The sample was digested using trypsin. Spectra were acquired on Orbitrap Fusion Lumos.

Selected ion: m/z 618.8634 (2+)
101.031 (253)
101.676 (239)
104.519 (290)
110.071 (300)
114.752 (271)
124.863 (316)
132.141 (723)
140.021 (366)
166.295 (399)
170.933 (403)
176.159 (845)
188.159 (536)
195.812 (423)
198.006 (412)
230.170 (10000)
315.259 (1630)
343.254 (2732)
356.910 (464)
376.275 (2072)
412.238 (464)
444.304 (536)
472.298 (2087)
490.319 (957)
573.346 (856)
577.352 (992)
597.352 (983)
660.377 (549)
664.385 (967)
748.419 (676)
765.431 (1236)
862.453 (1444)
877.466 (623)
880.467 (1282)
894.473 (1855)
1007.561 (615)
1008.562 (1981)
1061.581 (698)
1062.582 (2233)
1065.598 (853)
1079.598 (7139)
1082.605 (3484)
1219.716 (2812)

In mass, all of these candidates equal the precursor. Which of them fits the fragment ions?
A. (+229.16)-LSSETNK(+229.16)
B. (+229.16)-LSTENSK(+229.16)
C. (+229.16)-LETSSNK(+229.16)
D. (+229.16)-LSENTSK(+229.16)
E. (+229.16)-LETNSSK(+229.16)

C, sequence (+229.16)-LETSSNK(+229.16).

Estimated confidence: very high
Assigned peaks: 230.170: tag ion, 315.259: a1, 343.254: b1, 376.275: y1, 444.304: a2, 472.298: b2, 490.319: y2, 573.346: b3, 577.352: y3, 660.377: b4, 664.385: y4, 765.431: y5, 894.473: y6